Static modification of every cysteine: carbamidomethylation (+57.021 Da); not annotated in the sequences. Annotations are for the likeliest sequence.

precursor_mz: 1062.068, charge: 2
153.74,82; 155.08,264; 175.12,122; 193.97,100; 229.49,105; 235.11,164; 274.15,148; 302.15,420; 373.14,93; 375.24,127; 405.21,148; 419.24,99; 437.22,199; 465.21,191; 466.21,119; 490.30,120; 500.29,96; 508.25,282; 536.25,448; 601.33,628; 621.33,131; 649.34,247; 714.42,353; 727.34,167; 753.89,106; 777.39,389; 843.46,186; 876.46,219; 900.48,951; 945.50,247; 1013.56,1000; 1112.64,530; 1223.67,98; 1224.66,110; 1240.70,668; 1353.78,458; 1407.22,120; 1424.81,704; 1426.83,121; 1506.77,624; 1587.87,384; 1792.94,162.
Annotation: {"y1 +R": 175.12, "y3 +SI": 375.24, "y5 +PE": 601.33, "y6 +L": 714.42, "y7 +E": 843.46, "y8 +G": 900.48, "y9 +I": 1013.56, "y10 +V": 1112.64, "y11 +Q": 1240.70, "y12 +L": 1353.78, "y13 +A": 1424.81, "y14 +Y": 1587.87, "b2 +YA": 235.11, "b5 +PGF": 536.25, "b11": 1223.67, "a5": 508.25, "PG internal": 155.08, "PGF internal": 302.15, "PGFY internal": 465.21}
Sequence: YAPGFYALQVIGELPESIR
ID confidence: secure
Modified residues: none
Precursor neutral mass: 2122.121 Da

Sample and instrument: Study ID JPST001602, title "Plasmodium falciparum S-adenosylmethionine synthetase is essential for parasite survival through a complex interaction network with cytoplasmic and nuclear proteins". Experimental condition: organism: Plasmodium falciparum; strain: NF54; extract: streptavidin pull-down of biotinylated proteins; method: nanoLC-MS/MS Orbitrap Exploris 480 DDA positive mode. The sample was digested using trypsin. Precursor fragmentation: HCD.